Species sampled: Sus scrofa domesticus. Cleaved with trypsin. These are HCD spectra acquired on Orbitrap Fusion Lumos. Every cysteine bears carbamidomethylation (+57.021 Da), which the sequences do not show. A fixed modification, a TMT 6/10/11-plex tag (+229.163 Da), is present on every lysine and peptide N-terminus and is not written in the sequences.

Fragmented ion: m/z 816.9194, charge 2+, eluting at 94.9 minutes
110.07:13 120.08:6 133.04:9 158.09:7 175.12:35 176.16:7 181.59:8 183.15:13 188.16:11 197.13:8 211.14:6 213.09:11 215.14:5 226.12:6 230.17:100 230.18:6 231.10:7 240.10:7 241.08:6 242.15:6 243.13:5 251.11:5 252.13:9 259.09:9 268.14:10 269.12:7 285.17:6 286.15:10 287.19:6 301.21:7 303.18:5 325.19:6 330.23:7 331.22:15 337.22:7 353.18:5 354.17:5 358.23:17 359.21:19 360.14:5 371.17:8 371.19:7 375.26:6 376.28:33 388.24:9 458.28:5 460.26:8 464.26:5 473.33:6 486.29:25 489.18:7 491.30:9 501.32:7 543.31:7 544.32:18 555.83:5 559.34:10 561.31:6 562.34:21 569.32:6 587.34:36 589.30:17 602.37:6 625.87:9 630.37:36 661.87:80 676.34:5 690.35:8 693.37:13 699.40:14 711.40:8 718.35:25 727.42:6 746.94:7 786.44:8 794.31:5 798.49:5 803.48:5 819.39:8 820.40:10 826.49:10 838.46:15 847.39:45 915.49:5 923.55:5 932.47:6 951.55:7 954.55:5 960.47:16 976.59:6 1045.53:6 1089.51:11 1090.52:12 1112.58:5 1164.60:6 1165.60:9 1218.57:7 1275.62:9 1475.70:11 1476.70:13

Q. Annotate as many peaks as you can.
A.
175.12	y1
303.18	y2
544.32	y4
786.44	y6
915.49	y7
359.21	b1
460.26	b2
589.30	b3
718.35	b4
847.39	b5
960.47	b6
1089.51	b7
158.09	y1-17
285.17	y2-18
286.15	y2-17
331.22	a1
561.31	a3
690.35	a4
819.39	a5
932.47	a6
353.18	internal LEQ-18
360.14	internal TEE
371.19	internal LEQ
489.18	internal TEEE
230.17	intact tag
1090.52	b7 M+1

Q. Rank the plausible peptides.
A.
1. ETEEELEQLQR (0.99)
Probably mixed in: QQTPPGLCPLAGNSVHADK, charge 3, m/z 816.77; its peaks: y1 376.28, b2 486.29, y2 491.30, y3 562.34, b3 587.34, y4 699.40, b6 838.46, b7 951.55